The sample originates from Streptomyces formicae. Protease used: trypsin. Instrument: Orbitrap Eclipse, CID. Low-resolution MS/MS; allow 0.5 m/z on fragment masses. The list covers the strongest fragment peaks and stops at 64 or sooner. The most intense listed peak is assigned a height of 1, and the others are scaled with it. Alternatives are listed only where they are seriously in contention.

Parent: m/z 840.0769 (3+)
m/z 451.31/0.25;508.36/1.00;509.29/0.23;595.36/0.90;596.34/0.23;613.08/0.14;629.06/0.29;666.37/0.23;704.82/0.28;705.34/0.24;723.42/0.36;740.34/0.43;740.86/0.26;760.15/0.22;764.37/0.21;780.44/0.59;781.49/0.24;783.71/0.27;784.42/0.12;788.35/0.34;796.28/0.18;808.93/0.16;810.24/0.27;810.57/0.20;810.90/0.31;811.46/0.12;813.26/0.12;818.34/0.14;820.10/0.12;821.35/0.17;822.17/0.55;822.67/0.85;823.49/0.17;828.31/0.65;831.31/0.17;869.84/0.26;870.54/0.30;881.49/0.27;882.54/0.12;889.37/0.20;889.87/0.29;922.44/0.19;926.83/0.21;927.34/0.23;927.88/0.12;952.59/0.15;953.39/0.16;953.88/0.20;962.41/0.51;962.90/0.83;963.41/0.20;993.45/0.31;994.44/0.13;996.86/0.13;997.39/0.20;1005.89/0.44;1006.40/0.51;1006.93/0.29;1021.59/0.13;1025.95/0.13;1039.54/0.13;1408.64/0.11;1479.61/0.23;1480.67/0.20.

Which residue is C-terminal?
It is lysine (K).

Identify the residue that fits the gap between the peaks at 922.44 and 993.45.
Here the gap is 71.01, a match for alanine (A) with its residue mass of 71.04.

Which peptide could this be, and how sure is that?
[TMTpro]-GDDATSAAGDGDAASATGGASGK[TMTpro], 99%

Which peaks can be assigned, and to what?
* 451.31 = y(1)
* 508.36 = y(2)
* 509.29 = y(2) iso1
* 595.36 = y(3)
* 596.34 = y(3) iso1
* 666.37 = y(4)
* 704.82 = b(13)++
* 723.42 = y(5)
* 740.34 = b(14)++
* 764.37 = b(5)
* 780.44 = y(6)
* 781.49 = y(6) iso1
* 810.57 = b(16)-H2O++
* 869.84 = b(17)++
* 881.49 = y(7)
* 882.54 = y(7) iso1
* 889.37 = b(18)-H2O++
* 922.44 = b(7)
* 926.83 = b(19)++
* 952.59 = y(8)
* 953.39 = b(20)-H2O++
* 962.90 = b(20)++
* 993.45 = b(8)
* 994.44 = b(8) iso1
* 1006.40 = b(21)++
* 1021.59 = y(21)++ or y(9)-H2O
* 1039.54 = y(9)
* 1408.64 = b(13)
* 1479.61 = b(14)
* 1480.67 = b(14) iso1

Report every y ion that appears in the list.
y1, y2, y3, y4, y5, y6, y7, y8 and y9.

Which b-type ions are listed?
b5, b7, b8, b13, b14, b17, b19, b20 and b21.

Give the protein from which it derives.
serine-type D-Ala-D-Ala carboxypeptidase (KY5_3489c, A0A291QAI1), residues 151 to 173.